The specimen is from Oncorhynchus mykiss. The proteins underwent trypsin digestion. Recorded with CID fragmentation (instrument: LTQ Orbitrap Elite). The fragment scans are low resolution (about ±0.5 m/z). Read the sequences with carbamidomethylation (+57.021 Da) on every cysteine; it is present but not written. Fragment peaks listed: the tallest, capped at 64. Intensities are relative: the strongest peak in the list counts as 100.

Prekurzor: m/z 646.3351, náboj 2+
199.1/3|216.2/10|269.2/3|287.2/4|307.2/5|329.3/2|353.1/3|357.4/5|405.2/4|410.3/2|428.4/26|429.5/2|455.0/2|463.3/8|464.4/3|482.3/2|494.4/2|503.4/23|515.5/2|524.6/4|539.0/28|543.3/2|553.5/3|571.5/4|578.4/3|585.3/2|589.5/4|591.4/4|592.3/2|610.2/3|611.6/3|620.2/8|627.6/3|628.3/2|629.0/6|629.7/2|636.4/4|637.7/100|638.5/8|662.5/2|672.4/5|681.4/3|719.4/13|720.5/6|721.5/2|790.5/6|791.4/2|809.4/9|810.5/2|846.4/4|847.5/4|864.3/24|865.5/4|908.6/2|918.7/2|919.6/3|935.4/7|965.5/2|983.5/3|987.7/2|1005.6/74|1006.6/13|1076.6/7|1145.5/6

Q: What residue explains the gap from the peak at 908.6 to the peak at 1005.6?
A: Gap 97.0: proline (P), residue mass 97.1.

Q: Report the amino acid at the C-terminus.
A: That is lysine (K).

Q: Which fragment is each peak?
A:
357.4	y_3
428.4	y_4
543.3	y_5
672.4	y_6
809.4	y_7
405.2	y_7++
908.6	y_8
1005.6	y_9
503.4	y_9++
1076.6	y_10
539.0	y_10++
589.5	y_11++
216.2	b_2
287.2	b_3
620.2	b_6
864.3	b_8
935.4	b_9
1145.5	b_11
410.3	y_4-H2O
199.1	b_2-NH3
269.2	b_3-H2O
846.4	b_8-H2O
847.5	b_8-NH3
637.7	p-H2O++
429.5	y_4 13C
810.5	y_7 13C
865.5	b_8 13C
1006.6	y_9 13C

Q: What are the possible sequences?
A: NTAPVHEDAPLK
Probability correct: 99%
Alternative assignments: -

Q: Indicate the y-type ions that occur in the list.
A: y3, y4, y5, y6, y7, y8, y9, y10 and y11.